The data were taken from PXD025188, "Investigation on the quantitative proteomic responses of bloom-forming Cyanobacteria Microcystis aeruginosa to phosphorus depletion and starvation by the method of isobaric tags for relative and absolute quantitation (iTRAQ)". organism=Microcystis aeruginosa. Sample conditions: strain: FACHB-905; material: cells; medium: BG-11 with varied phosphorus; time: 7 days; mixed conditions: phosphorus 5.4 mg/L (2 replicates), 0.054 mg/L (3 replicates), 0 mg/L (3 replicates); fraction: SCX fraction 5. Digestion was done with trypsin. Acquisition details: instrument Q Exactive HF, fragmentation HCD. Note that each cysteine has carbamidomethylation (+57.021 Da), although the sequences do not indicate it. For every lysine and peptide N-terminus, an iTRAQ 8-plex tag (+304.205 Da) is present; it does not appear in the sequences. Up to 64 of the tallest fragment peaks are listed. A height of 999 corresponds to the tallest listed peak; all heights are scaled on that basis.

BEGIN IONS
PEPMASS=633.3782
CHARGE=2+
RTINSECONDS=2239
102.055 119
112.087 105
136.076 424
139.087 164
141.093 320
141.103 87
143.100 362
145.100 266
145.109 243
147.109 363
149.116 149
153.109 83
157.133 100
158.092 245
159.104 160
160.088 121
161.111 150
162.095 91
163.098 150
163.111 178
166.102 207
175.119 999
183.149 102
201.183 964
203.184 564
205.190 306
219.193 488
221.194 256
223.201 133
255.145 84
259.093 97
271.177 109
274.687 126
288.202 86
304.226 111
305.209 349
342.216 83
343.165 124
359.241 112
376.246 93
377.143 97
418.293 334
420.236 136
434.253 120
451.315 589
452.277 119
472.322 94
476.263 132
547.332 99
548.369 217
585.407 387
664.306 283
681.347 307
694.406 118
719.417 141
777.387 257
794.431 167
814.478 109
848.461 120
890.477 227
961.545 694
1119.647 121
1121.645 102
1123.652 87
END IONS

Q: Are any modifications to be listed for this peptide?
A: No, there is none to report.

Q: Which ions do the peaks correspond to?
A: 175.119 y1 | 585.407 y5 | 681.347 b3 | 158.092 y1-NH3 | 890.477 b5-NH3 | 794.431 b4 | 452.277 b1 | 359.241 y3 | 271.177 y2-NH3 | 814.478 y7 | 112.087 imm. R-NH3 | 472.322 y4 | 288.202 y2 | 342.216 y3-NH3

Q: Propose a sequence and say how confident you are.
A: FNDLIALR (99%)

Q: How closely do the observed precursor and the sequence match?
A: Using the theoretical m/z of 633.3796, one obtains an error of -2.2 ppm.

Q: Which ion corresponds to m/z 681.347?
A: m/z 681.347 is identified as b3, representing the first 3 residues (FND), charge 1+.

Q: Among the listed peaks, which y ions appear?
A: y1, y2, y3, y4, y5 and y7.

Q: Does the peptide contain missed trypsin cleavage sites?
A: None.